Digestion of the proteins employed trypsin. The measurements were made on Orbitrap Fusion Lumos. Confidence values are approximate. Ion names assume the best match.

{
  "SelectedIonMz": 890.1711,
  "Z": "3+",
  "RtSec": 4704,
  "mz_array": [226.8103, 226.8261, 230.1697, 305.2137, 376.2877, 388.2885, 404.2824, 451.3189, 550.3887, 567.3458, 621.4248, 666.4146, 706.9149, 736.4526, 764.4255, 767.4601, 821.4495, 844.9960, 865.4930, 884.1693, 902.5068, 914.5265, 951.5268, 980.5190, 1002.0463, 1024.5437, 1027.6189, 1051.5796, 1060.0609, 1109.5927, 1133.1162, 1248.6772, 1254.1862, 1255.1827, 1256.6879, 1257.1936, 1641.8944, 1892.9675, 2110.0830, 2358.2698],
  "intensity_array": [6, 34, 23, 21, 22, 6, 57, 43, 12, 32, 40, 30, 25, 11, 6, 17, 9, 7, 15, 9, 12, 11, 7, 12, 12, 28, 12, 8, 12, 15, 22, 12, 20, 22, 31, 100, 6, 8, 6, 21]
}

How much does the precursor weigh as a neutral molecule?
M = (m/z − 1.00728) × 3 = 2667.491 Da.

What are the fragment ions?
305.2137 is cleaved tag, 376.2877 is a1, 404.2824 is b1, 451.3189 is y1, 550.3887 is y2, 567.3458 is b2, 621.4248 is y3, 666.4146 is b3, 706.9149 is y7^2, 736.4526 is y4, 764.4255 is y8^2, 767.4601 is b4, 821.4495 is y9^2, 844.9960 is b9^2, 865.4930 is y5, 884.1693 is parent-18^3, 902.5068 is b10^2, 914.5265 is b5, 951.5268 is y11^2, 980.5190 is y6, 1002.0463 is y12^2, 1024.5437 is b12^2, 1027.6189 is b6, 1051.5796 is y13^2, 1060.0609 is b13^2, 1109.5927 is b14^2, 1133.1162 is y14^2, 1256.6879 is b8, 1641.8944 is y9

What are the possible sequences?
(tmtpro)-VYVTFLNDK(tmtpro)DEDAVK(tmtpro) (99%)

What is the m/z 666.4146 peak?
m/z 666.4146 is identified as b3, representing the first 3 residues (VYV), charge 1+.

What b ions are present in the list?
b1, b2, b3, b4, b5, b6, b8, b9, b10, b12, b13 and b14.

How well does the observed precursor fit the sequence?
Expected m/z 890.1720; deviation -1.0 ppm.